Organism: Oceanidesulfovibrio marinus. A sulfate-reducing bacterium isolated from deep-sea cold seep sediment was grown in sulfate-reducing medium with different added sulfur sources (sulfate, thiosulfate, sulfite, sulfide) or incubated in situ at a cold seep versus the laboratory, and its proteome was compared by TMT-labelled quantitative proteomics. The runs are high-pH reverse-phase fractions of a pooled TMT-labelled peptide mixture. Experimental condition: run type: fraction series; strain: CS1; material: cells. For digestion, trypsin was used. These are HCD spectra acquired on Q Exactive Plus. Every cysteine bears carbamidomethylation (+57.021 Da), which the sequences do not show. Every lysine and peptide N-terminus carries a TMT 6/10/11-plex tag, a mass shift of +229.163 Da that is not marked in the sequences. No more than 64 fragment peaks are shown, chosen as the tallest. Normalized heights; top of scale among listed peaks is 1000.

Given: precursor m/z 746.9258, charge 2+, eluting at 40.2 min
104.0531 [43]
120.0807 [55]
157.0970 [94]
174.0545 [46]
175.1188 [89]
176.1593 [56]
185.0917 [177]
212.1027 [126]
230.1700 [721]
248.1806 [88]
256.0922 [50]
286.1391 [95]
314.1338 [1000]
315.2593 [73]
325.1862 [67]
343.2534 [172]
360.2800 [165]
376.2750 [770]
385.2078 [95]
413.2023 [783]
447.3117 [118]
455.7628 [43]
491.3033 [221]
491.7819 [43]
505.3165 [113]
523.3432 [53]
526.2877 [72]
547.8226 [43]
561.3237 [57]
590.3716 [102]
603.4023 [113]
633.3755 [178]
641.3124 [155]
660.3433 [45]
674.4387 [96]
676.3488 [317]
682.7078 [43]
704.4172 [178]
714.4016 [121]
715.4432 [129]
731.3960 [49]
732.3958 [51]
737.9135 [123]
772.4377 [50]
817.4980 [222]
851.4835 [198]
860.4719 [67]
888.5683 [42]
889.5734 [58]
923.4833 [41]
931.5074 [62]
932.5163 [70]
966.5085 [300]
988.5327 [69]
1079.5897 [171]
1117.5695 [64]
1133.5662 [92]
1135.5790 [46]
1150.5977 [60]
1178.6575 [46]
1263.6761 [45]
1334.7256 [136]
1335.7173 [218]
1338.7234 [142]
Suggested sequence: LW[Dioxidation]DALQEK (high, 90%)
Calculated monoisotopic mass: 1491.8339 Da; Mass error: +2.1 ppm; Explained intensity: 34%; Species: Oceanidesulfovibrio marinus; Observed mass: 1491.837 Da; Stretches of unproven order: A4-L5
Assignments: y1 376.2750 | whole tag 230.1700 | b3 676.3488 | y5 817.4980 | y3 633.3755 | b1 343.2534 | prec-H2O^2 737.9135 | y2 505.3165 | y7-NH3 1133.5662 | a1 315.2593 | y6 932.5163 | b6 988.5327 | b5 860.4719 | b7 1117.5695 | y7 1150.5977 | b2 561.3237